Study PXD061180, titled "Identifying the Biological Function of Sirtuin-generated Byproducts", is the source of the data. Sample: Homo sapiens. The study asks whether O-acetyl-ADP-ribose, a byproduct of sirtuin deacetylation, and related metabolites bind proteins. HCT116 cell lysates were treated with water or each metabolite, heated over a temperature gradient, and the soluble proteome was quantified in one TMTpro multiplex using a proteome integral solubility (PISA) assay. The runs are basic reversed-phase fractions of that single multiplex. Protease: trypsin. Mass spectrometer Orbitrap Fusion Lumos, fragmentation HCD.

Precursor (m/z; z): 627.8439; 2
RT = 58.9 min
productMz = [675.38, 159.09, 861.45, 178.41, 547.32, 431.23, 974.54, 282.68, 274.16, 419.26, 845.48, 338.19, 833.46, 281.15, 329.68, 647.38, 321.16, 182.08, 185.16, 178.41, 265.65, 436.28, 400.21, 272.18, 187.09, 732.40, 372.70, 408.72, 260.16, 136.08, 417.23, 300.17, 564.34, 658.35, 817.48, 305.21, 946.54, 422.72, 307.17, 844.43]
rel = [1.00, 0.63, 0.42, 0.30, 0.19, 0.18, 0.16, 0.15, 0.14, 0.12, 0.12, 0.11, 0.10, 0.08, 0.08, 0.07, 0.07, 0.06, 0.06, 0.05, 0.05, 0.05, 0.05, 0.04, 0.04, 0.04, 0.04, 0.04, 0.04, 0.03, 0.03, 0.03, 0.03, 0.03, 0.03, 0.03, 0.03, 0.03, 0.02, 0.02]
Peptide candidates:
  (+304.21)-NQQWLVY	confident, 99%
Mods: a TMTpro tag on the N-terminus | Elemental formula: C53[13C]7H88N12[15N]2O15 | Precursor error: +0.3 ppm | Backbone bonds with an ion: 6 of 6 | Measured neutral mass: 1253.673 Da | Specificity: one end was not made by the enzyme | Residues the ladder does not order: none
Peaks accounted for: 675.38 b3, 159.09 imm W, 861.45 b4, 547.32 b2, 974.54 b5, 419.26 b1, 833.46 a4, 281.15 y2, 647.38 a3, 182.08 y1, 272.18 int(WL-CO), 136.08 imm Y, 300.17 int(WL), 658.35 b3-NH3, 305.21 tag ion, 946.54 a5, 844.43 b4-NH3